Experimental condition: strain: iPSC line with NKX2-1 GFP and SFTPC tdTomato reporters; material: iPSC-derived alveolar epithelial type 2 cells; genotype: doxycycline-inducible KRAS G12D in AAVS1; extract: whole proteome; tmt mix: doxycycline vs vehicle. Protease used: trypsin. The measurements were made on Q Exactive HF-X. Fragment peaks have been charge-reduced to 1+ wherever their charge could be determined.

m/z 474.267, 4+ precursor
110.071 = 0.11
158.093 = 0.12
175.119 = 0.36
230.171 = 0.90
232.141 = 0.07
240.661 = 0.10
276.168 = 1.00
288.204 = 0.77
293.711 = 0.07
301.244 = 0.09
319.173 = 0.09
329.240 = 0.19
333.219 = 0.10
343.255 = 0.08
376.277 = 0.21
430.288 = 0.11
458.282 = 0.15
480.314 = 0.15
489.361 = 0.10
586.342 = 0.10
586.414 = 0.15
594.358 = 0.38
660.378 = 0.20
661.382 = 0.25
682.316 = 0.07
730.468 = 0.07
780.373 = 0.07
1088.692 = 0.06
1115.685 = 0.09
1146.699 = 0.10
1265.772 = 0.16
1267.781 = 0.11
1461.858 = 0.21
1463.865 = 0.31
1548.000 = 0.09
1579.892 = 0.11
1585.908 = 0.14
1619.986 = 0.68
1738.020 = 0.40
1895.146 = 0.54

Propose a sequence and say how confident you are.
{"(tmt)-VEQATK(tmt)PSFESGR": 0.99}

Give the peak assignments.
{"158.09": "y1-17", "175.12": "y1", "230.17": "tag ion", "232.14": "y2", "301.24": "a1", "319.17": "y3", "329.24": "b1", "430.29": "a2", "458.28": "b2", "586.34": "b3", "682.32": "y6", "1115.69": "b6"}

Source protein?
RNA-binding motif protein, X chromosome (RBMX, P38159), residues 81 to 93.

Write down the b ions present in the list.
b1, b2, b3 and b6.

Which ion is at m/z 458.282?
m/z 458.282: b2, the first 2 residues (VE), charge 1+.